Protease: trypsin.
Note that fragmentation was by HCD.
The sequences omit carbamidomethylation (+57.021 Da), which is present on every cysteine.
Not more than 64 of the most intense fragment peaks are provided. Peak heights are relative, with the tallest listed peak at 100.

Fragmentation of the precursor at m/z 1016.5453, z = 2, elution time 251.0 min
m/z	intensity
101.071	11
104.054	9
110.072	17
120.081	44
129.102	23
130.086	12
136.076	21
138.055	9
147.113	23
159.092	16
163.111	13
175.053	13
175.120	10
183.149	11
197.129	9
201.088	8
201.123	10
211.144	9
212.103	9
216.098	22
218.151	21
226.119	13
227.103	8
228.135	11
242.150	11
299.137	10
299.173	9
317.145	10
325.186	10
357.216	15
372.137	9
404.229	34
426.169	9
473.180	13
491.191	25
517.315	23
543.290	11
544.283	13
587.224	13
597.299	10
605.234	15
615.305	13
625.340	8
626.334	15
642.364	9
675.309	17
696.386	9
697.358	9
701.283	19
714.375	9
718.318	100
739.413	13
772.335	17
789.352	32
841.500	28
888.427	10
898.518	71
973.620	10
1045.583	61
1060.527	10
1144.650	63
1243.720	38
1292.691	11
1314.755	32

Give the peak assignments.
imm(M)	104.05
imm(F)	120.08
y1-H2O	129.10
y1-NH3	130.09
y1	147.11
imm(W)	159.09
b1	175.05
y2-NH3	201.12
internal PN	212.10
internal TN	216.10
y2	218.15
internal NL	228.14
internal TNT-H2O	299.14
internal NLA	299.17
internal TNT	317.15
internal PNL	325.19
b3-H2O	372.14
y3	404.23
b4-H2O	473.18
b4	491.19
y4	517.32
b5-H2O	587.22
b5	605.23
b6	718.32
b7-NH3	772.34
b7	789.35
y7	841.50
b8	888.43
y8	898.52
y9	1045.58
y10	1144.65
y11	1243.72
y12	1314.76

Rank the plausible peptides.
1. (carb)-MTNTNLAVVFGPNLLWAK 99%

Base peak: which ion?
The ion observed at m/z 718.318 is b6. It represents the first 6 residues (MTNTNL), charge 1+.

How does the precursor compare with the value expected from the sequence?
With a calculated m/z of 1016.5379, the error comes to +7.3 ppm.

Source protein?
Rho GTPase-activating protein 1 (ARHGAP1, Q07960), residues 387 to 404.

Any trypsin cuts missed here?
None were missed.